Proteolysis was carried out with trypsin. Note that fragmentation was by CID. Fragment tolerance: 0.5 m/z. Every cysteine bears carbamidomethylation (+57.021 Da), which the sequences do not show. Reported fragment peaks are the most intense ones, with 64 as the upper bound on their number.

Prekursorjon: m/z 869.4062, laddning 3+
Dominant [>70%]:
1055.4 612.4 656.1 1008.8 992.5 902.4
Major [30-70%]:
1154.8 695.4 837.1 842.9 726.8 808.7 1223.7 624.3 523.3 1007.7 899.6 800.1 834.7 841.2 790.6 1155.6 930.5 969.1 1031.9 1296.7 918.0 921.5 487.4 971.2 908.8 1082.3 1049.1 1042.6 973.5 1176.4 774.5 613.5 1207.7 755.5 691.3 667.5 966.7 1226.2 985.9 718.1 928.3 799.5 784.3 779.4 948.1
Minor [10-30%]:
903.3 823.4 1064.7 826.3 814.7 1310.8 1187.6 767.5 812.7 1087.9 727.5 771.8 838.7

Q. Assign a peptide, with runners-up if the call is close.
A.
  ENSLTEVFAYAASPASLCATSTCR (confidence 99%)

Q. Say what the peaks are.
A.
y4: 523.3
y5: 624.3
y12²⁺: 656.1
y13²⁺: 691.3
y6: 695.4
y14²⁺: 726.8
b15-H2O²⁺: 767.5
y15²⁺: 808.7
y19²⁺: 1031.9
b20²⁺: 1042.6
y9: 1055.4
y20²⁺: 1082.3
y11: 1223.7
b12: 1296.7
y12: 1310.8

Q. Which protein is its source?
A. MAP/microtubule affinity-regulating kinase 3 (Mark3, A0A1Y7VNZ6, Mus musculus), residues 527 to 550.

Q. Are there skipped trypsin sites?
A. No.

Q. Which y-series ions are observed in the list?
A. y4, y5, y6, y9, y11, y12, y13, y14, y15, y19 and y20.